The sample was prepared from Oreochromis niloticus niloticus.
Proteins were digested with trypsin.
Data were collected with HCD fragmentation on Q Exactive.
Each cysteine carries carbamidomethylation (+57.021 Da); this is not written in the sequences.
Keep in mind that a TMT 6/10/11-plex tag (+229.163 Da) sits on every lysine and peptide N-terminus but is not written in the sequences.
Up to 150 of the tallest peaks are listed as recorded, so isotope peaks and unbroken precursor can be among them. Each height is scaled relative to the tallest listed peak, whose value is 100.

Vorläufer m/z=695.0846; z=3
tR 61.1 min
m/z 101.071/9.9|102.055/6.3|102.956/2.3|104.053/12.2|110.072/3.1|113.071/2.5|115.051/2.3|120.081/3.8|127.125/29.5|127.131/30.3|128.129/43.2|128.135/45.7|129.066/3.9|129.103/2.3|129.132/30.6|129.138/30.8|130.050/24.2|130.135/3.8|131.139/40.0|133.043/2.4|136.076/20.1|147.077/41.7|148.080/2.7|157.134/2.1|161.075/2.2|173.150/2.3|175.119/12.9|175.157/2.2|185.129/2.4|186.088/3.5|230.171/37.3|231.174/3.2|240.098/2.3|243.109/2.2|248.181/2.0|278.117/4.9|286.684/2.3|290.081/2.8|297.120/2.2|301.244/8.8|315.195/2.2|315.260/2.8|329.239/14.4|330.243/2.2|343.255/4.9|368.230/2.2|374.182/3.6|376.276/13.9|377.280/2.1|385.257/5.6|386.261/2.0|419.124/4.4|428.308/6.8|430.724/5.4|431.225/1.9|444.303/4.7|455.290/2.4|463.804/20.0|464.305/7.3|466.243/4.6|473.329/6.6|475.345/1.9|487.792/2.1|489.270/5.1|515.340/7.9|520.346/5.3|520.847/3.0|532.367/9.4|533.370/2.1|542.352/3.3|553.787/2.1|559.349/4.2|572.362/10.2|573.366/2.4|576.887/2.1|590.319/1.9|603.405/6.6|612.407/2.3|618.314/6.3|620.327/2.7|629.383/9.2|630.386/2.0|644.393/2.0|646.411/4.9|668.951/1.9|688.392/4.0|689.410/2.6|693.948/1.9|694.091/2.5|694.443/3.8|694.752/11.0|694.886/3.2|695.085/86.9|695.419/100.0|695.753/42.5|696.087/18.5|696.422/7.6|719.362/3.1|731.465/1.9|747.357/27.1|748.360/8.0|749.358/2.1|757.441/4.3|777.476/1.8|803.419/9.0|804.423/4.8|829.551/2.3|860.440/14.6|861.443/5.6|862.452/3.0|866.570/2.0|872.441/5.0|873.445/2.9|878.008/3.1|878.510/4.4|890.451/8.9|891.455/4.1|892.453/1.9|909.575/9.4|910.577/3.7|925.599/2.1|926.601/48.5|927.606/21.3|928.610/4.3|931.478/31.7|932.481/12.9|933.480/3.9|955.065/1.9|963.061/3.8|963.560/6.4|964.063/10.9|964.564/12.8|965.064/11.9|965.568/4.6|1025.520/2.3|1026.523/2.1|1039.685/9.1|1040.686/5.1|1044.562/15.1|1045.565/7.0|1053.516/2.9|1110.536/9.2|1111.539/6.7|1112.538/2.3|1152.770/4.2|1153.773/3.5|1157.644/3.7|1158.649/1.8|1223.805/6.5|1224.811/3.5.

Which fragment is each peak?
y1 175.119; y3 385.257; y5 829.551; y6 926.601; y6(2+) 463.804; y7 1039.685; y7(2+) 520.346; y8 1152.770; y8(2+) 576.887; y9 1223.805; y9(2+) 612.407; y10(2+) 668.951; y13(2+) 878.008; b1 329.239; b2 489.270; b3 618.314; b4 747.357; b5 860.440; b6 931.478; b7 1044.562; b8 1157.644; b13(2+) 955.065; y3-17 368.230; y6-17 909.575; y6-17(2+) 455.290; y9-18(2+) 603.405; a1 301.244; a3 590.319; a4 719.362; parent-17(3+) 689.410; parent(3+) 695.085; int(IA-28) 157.134; int(IA) 185.129; int(CE) 290.081; int(CEE) 419.124; int(PSK) 542.352; imm(E) 102.055; imm(C(cam)) 133.043; tag ion 230.171; reporter ion 127.125; reporter ion 127.131; reporter ion 128.129; reporter ion 128.135; reporter ion 129.132; reporter ion 129.138; reporter ion 130.135; reporter ion 131.139; tag ion 13C 231.174; b1 13C 330.243; y3 13C 386.261; y6(2+) 13C 464.305; y7(2+) 13C 520.847; parent(3+) 13C 695.419; parent(3+) 13C2 695.753; parent(3+) 13C3 696.087; b4 13C 748.360; b4 13C2 749.358; b5 13C 861.443; b5 13C2 862.452; y13(2+) 13C 878.510; y6-17 13C 910.577; y6 13C 927.606; y6 13C2 928.610; b6 13C 932.481; b6 13C2 933.480; y7 13C 1040.686; b7 13C 1045.565; y8 13C 1153.773; b8 13C 1158.649; y9 13C 1224.811

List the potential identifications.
{"VCEEIAIIPSKPLR": 0.99}

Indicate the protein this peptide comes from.
Small ribosomal subunit protein eS17 (LOC100699764, A0A669ETL5), residues 82 to 95.

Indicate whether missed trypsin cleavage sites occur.
No, none.